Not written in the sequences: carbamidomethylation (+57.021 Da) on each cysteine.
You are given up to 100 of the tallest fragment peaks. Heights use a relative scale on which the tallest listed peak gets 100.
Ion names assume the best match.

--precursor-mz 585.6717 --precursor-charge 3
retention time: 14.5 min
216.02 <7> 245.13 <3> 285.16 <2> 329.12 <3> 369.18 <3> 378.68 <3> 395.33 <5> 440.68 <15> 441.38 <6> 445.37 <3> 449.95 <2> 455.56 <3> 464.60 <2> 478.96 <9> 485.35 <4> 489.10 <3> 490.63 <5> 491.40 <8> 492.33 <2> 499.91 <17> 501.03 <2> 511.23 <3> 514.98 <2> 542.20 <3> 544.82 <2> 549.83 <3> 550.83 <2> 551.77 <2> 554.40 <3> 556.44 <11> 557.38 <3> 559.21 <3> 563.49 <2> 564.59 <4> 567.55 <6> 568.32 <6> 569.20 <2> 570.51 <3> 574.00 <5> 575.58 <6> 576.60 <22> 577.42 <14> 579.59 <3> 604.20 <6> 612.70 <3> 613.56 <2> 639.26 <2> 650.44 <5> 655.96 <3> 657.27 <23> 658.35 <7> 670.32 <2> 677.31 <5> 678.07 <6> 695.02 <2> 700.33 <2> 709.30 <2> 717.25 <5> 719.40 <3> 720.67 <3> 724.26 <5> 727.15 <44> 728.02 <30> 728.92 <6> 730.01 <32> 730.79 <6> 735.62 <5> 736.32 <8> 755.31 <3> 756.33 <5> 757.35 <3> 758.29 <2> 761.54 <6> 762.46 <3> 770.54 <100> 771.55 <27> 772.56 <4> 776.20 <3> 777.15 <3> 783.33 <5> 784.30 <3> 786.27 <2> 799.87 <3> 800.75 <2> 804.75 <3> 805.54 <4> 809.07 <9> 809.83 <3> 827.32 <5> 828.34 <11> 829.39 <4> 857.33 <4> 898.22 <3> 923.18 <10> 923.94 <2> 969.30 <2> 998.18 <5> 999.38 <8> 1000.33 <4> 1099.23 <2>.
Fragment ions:
- y4, 445.37
- y6 +PD, 657.27
- y7 +V, 756.33
- y8 +A, 827.32
- y12++, 556.44
- y15++ +VLE, 727.15
- y16++ +S, 770.54
- b2 +SK, 216.02
- b8, 786.27
- b9 +A, 857.33
- b11 +AA, 999.38
- b11++, 499.91
- y9-H2O++, 440.68
- y15-H2O+++, 478.96
- y6 iso1, 658.35
- y7 iso1, 757.35
- b11 iso1, 1000.33
Rank 1: SKSVLEAAAAAVPDKAVK (0.99)
Formula: C77H135N21O25
Calculated mass: 1753.9938 Da
Bonds covered: 9 of 17
Stretches of unproven order: S1-K2, V4-E6, P13-D14, K15-K18

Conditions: Proteolysis: trypsin. The mass spectrometer was LTQ Orbitrap. Expect fragment mass errors of up to 0.5 m/z.